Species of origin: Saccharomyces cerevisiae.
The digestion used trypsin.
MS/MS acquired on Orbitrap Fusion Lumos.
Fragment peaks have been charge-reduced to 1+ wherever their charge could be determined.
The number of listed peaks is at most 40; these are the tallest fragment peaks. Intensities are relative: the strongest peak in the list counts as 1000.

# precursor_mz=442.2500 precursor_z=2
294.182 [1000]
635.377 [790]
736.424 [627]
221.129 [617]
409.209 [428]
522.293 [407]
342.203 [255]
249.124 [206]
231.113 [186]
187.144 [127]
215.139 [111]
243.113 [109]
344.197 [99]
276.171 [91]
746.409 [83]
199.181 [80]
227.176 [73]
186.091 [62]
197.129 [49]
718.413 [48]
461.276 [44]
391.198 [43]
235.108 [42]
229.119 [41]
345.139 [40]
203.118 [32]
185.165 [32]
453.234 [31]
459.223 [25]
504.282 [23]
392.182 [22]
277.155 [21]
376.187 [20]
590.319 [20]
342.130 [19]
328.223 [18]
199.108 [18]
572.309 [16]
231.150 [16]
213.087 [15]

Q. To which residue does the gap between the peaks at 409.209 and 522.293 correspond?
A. The difference is 113.084, which corresponds to leucine or isoleucine (L/I), residue mass 113.084.

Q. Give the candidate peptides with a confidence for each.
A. FTLLDFK [almost certain]

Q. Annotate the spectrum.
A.
int. TL-CO 187.14
int. TL-H2O 197.13
int. LL-CO 199.18
int. TL 215.14
a2 221.13
int. LL 227.18
int. LD 229.12
b2-H2O 231.11
b2 249.12
y2-H2O 276.17
y2-NH3 277.16
y2 294.18
int. TLL 328.22
int. LLD 342.20
b3-H2O 344.20
int. LDF 376.19
y3-H2O 391.20
y3-NH3 392.18
y3 409.21
y4-H2O 504.28
y4 522.29
b5-H2O 572.31
b5 590.32
y5 635.38
y6-H2O 718.41
y6 736.42

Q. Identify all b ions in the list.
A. b2 and b5.